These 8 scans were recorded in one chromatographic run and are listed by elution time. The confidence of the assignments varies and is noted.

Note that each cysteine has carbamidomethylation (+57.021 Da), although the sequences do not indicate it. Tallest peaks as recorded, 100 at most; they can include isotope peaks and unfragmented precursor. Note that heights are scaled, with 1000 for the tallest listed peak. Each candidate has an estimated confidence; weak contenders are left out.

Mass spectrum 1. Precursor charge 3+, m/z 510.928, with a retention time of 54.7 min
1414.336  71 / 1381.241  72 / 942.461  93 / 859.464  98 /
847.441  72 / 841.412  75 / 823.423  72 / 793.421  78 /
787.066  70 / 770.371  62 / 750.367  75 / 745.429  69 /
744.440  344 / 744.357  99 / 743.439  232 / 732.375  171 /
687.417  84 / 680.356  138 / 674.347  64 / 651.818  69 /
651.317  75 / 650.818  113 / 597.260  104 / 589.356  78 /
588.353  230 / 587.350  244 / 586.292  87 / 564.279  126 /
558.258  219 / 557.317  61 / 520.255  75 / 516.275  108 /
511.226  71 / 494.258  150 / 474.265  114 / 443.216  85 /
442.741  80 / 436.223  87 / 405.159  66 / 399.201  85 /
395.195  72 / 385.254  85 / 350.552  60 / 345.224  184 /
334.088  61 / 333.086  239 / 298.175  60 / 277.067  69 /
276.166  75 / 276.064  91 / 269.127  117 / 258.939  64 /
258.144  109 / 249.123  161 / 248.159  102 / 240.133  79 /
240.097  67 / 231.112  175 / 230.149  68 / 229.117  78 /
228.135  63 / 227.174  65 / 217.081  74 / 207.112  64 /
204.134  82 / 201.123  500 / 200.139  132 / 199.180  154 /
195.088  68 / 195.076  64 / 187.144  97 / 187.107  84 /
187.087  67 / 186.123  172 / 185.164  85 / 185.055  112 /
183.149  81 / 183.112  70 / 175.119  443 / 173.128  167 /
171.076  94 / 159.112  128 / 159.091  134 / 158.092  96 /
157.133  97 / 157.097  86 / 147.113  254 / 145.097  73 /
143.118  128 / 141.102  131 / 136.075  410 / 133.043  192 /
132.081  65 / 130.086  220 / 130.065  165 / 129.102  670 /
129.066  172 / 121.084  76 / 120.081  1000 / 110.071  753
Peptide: not identified

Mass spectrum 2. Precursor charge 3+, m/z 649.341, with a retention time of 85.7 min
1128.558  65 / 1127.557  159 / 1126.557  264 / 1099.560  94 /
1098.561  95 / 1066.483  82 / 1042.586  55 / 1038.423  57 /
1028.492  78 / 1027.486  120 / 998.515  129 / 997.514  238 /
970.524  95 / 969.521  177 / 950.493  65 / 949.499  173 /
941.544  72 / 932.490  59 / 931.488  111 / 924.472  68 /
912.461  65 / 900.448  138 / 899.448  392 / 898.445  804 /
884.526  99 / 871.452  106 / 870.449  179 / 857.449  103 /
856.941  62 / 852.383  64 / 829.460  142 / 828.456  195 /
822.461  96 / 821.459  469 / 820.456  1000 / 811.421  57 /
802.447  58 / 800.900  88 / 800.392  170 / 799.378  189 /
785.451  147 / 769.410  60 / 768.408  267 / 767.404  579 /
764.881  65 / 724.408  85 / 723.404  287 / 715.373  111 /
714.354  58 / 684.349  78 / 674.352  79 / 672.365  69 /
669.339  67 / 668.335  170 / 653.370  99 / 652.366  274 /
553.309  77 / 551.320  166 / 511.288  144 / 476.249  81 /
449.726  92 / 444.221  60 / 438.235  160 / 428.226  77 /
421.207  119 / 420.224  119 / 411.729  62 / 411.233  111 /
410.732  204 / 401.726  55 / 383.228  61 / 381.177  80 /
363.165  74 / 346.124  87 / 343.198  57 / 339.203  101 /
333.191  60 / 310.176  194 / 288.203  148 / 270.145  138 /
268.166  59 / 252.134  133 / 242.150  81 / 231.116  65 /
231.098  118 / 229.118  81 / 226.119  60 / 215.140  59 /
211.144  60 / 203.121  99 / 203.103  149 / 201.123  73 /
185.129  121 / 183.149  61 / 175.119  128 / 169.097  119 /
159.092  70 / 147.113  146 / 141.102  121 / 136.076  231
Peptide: no reliable match

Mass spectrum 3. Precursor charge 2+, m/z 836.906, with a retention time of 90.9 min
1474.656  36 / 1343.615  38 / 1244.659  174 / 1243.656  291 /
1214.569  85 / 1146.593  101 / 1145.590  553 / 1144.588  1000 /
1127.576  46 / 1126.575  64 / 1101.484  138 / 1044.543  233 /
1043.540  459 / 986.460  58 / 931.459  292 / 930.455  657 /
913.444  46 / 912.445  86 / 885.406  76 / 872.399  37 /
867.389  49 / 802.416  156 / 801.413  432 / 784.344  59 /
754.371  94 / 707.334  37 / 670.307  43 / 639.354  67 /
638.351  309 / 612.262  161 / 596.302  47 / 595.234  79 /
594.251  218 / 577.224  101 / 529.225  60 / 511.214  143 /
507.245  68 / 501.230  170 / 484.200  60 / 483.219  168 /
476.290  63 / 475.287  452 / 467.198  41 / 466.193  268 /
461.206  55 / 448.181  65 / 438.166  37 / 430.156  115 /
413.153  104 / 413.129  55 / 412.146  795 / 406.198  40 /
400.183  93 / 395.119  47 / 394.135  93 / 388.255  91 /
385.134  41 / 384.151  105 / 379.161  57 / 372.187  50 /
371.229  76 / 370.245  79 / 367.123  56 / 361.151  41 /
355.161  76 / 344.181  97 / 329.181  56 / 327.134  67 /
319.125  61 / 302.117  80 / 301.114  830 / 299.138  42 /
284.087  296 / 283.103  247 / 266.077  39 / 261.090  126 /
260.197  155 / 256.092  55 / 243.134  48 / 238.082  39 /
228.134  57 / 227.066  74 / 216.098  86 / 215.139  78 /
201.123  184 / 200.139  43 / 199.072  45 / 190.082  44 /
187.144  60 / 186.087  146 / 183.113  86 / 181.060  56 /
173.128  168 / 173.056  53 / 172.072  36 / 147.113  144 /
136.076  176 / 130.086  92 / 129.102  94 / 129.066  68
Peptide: unidentified

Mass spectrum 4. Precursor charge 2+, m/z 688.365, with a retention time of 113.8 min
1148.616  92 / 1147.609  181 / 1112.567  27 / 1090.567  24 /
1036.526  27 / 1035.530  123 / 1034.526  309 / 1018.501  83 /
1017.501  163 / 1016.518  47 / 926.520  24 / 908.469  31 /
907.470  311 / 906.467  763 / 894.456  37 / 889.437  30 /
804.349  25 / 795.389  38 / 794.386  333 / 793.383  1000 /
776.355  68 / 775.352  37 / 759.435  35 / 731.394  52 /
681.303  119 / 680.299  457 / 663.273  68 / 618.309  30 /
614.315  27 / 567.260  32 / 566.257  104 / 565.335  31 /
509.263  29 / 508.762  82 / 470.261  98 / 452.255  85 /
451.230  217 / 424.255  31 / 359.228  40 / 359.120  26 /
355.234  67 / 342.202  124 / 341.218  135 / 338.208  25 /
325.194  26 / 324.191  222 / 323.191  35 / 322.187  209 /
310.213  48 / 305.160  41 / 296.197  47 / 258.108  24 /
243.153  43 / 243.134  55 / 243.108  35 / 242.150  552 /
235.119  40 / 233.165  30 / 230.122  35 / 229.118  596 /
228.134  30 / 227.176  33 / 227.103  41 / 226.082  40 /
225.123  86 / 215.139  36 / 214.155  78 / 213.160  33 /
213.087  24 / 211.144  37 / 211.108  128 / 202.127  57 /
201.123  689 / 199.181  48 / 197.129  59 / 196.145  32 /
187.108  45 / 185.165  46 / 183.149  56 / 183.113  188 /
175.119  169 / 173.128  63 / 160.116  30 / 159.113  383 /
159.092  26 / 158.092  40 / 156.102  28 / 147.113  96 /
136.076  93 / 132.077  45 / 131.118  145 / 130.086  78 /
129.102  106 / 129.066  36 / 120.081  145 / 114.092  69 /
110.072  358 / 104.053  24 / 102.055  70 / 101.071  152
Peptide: no confident match

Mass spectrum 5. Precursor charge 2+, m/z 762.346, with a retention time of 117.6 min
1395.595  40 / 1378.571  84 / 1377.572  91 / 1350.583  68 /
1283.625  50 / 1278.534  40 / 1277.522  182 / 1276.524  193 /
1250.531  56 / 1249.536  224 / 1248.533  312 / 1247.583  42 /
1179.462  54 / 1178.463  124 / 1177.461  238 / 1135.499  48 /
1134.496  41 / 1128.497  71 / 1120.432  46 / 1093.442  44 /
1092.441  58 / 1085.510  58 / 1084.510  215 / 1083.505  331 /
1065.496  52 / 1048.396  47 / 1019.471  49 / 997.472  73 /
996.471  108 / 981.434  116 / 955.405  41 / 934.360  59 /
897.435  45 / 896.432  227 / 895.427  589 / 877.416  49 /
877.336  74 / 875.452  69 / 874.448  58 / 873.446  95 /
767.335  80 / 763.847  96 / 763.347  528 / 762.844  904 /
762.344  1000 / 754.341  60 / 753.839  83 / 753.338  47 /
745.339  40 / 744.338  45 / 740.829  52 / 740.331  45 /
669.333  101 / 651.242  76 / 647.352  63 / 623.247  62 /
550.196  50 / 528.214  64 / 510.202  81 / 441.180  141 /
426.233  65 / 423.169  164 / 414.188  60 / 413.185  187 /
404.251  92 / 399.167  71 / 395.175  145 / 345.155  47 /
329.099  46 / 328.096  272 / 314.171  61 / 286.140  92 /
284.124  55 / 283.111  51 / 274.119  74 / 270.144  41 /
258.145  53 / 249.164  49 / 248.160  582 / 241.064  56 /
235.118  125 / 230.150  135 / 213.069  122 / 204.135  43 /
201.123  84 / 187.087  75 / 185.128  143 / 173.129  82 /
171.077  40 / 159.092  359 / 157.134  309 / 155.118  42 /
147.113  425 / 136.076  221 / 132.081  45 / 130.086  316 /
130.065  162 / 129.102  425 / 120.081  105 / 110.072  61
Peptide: not identified

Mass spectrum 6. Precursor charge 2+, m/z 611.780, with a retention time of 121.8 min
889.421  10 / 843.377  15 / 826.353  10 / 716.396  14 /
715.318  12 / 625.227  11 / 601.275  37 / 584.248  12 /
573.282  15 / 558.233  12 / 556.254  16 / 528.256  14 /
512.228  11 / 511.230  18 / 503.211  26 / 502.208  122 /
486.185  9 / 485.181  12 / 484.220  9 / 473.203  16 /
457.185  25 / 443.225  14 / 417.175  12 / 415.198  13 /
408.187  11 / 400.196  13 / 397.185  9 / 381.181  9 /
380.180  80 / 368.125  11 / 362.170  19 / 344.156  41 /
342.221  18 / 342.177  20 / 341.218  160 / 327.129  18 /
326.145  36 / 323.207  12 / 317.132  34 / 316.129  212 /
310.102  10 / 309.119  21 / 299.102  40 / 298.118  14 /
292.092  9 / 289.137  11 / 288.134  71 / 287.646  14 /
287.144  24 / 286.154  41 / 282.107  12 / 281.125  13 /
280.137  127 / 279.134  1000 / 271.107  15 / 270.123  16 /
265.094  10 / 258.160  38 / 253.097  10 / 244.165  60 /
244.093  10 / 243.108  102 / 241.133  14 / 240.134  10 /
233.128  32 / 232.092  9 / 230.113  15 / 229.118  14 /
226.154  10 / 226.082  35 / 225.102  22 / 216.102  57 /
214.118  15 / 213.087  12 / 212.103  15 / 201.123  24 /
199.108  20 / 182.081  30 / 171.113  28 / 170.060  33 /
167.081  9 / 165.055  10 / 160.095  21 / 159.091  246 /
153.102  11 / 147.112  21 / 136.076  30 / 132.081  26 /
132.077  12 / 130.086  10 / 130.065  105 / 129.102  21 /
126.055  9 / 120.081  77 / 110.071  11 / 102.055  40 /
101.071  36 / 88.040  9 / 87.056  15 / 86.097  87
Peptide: no peptide assigned

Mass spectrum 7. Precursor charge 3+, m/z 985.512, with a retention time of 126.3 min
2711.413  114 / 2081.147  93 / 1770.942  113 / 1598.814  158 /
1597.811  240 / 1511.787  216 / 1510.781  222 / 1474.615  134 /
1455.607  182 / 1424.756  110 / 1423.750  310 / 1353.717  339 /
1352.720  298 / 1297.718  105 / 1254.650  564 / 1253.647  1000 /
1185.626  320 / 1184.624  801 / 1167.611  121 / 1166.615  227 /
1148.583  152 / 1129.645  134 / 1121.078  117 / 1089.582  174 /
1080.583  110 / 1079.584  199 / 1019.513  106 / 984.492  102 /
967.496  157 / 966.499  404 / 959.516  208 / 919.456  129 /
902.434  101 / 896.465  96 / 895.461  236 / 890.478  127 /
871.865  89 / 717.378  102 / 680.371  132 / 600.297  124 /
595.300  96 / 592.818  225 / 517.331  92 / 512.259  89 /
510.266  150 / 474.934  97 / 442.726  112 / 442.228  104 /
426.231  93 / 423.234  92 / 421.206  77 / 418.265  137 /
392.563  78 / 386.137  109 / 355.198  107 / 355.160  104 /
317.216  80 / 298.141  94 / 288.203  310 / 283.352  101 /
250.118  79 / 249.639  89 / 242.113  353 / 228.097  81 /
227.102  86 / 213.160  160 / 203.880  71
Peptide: unknown

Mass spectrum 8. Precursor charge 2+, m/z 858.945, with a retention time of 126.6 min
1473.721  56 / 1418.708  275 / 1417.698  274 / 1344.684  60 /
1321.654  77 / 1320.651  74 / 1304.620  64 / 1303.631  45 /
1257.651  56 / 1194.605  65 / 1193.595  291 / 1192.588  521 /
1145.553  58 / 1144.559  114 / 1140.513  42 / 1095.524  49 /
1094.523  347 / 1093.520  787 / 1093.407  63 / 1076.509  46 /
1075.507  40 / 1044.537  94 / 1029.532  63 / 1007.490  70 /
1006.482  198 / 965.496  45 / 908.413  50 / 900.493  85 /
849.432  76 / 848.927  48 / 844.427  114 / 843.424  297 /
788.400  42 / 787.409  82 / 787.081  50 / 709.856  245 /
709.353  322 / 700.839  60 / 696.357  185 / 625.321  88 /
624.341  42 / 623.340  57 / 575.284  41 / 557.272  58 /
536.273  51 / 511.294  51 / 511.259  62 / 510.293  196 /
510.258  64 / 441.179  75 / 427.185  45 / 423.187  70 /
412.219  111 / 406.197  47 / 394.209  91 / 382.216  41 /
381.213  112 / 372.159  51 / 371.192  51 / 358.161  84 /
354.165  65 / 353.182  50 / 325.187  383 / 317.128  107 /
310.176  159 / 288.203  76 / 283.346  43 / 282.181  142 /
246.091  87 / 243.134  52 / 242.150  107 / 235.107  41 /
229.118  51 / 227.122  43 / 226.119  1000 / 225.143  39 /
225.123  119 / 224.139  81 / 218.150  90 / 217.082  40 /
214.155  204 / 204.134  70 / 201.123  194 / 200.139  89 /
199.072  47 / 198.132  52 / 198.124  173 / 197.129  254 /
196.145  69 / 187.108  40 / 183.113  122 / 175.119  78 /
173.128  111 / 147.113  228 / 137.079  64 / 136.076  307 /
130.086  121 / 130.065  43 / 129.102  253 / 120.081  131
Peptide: none found

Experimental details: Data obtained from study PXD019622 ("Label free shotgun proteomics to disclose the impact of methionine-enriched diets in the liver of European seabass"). The analysed material came from Dicentrarchus labrax. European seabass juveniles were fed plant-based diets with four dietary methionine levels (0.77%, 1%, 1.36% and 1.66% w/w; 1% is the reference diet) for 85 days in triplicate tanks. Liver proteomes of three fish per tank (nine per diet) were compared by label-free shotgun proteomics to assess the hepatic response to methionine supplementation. Recorded for this sample: material: liver; time: 85 days of feeding. Digestion: trypsin. The instrument in this experiment was Q Exactive.